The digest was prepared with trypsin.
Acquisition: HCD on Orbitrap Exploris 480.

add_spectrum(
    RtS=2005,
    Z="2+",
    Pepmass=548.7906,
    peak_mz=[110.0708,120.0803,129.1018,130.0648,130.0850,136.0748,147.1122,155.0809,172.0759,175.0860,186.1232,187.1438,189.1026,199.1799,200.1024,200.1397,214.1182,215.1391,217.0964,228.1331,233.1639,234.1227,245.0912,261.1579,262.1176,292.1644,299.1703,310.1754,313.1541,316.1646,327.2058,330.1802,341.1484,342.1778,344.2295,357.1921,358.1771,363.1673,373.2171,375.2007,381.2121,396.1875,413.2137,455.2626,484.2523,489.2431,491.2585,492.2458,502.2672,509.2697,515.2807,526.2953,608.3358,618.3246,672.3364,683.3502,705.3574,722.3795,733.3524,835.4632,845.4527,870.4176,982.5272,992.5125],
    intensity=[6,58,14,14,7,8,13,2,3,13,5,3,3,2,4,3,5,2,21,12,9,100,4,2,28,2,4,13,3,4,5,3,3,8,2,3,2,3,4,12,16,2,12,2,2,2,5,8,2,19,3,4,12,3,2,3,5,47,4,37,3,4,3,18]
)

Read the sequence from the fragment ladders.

With a charge of 2+, the precursor at m/z 548.7906 amounts to 1095.567 Da as a neutral molecule.

We read the y series from the C-terminus, starting from water plus a proton (19.018):
y1 147.1122: +128.0944 = K
y2 310.1754: +163.0632 = Y
y3 381.2121: +71.0367 = A
y4 509.2697: +128.0576 = Q
y5 608.3358: +99.0661 = V
y6 722.3795: +114.0437 = N
y7 835.4632: +113.0837 = L/I
y8 982.5272: +147.0640 = F
Whole peptide (MH+) minus the last y ion: 114.05 = N

b-ion ladder, read starting at the N-terminus, from a single proton (1.007):
b2 262.1176: +261.1103 = possibly F + N (order not shown)
b3 375.2007: +113.0831 = L/I
b4 489.2431: +114.0424 = N

The matched peptide is NFINVQAYK, calculated mass 1095.571 Da. Caveat: nothing in these steps tells L from I.

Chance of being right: 99%
Peak assignments:
  120.08 immonium F
  129.10 y1-H2O
  130.09 y1-NH3
  136.07 immonium Y
  147.11 y1
  186.12 internal NV-CO
  200.10 internal QA
  200.14 internal IN-CO
  214.12 internal NV
  228.13 internal IN
  233.16 internal FI-CO
  234.12 a2
  245.09 b2-NH3
  261.16 internal FI
  262.12 b2
  292.16 y2-H2O
  299.17 internal VQA
  310.18 y2
  342.18 internal NVQ
  357.19 b3-H2O
  358.18 b3-NH3
  363.17 internal QAY
  375.20 b3
  381.21 y3
  413.21 internal NVQA
  455.26 internal INVQ
  489.24 b4
  491.26 y4-H2O
  492.25 y4-NH3
  509.27 y4
  608.34 y5
  705.36 y6-NH3
  722.38 y6
  835.46 y7
  982.53 y8